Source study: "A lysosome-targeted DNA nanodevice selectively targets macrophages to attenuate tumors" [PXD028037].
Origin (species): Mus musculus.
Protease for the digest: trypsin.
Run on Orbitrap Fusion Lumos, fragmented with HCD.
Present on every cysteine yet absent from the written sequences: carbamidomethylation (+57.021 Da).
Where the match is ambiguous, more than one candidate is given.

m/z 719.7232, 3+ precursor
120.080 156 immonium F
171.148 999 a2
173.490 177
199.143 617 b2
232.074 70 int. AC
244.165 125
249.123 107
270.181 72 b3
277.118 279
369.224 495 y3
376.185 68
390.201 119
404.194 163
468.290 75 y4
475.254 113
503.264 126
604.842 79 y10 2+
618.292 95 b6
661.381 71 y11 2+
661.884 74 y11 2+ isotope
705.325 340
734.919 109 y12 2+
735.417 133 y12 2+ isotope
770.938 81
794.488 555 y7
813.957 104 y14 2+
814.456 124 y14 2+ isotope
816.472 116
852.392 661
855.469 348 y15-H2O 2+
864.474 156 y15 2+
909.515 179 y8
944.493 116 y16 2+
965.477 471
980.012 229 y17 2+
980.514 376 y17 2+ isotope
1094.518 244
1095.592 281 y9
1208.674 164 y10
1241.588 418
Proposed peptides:
1. VVACTSAFLLWDPTKVPPR, probability 99%
PTMs: only the fixed ones
Theoretical neutral mass: 2156.1452 Da
Bonds covered: 13 of 18
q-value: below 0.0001
Protein's organism: Mus musculus